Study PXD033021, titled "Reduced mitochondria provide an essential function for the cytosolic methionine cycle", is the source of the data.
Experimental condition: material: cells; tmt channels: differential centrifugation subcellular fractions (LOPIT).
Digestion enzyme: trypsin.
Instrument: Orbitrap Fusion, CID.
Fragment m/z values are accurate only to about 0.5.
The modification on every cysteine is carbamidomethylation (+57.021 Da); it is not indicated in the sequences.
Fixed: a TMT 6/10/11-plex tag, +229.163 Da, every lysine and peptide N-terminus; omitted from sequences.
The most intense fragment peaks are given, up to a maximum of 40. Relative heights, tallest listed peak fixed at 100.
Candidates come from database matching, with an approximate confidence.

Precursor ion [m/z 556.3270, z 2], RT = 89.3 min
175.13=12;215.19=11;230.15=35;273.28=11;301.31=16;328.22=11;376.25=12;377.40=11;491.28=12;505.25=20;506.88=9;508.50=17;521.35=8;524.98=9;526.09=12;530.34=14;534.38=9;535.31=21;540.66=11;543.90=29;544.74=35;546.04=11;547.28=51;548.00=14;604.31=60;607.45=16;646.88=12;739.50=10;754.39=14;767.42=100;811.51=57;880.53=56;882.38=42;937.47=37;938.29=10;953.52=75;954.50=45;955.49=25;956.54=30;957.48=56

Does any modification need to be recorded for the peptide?
The answer is no.

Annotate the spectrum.
y1 (175.13), y2-17 (215.19), a1 (273.28), b1 (301.31), y3-17 (328.22), y4-17 (491.28), b3 (505.25), y4 (508.50), parent-18(2+) (547.28), b4 (604.31), y5 (607.45), y6 (754.39), b5 (767.42), y7 (811.51), b6 (880.53), b7 (937.47), b7 isotope (938.29)

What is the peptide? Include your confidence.
AGFVYIGR
Conf.: high, 99%

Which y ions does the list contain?
y1, y4, y5, y6 and y7.

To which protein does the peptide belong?
DOMON domain-containing protein (PAPYR_83, A0ABQ8UWN4), residues 166 to 173.

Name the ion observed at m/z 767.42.
m/z 767.42 is due to b5, that is, the first 5 residues (AGFVY), charge 1+.

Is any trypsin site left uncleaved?
None.